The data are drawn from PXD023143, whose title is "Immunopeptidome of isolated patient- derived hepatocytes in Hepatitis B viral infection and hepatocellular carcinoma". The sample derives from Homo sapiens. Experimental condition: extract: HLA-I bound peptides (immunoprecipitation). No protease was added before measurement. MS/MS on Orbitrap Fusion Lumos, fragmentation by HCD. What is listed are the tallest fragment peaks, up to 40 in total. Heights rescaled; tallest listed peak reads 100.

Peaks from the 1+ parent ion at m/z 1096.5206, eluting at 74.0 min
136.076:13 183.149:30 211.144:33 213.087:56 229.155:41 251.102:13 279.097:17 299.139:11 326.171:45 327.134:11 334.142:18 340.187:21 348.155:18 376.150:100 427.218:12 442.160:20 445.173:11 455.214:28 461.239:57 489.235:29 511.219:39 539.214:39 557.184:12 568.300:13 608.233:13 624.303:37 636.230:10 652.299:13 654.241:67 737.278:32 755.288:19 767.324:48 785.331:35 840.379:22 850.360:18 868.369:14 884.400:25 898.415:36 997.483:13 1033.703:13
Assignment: LPDYYDTPL (confident)
Modified residues: none
Elemental formula: C52H73N9O17
Error: +0.8 ppm
Intensity explained: 61%
Cleavages seen: 6 of 8
Protein: PH domain leucine-rich repeat-containing protein phosphatase 1 (PHLPP1, O60346)
Taxon: Homo sapiens
Observed mass: 1095.513 Da
Order not shown by the fragments: L1-P2, P8-L9
Peak assignments: 229.155 y2; 211.144 b2; 326.171 b3; 489.235 b4; 652.299 b5; 767.324 b6; 868.369 b7; 427.218 y4-H2O; 850.360 b7-H2O; 183.149 a2; 461.239 a4; 624.303 a5; 840.379 a7; 376.150 int PDY; 442.160 int DYY; 539.214 int PDYY; 557.184 int DYYD; 654.241 int PDYYD; 755.288 int PDYYDT; 136.076 Y immonium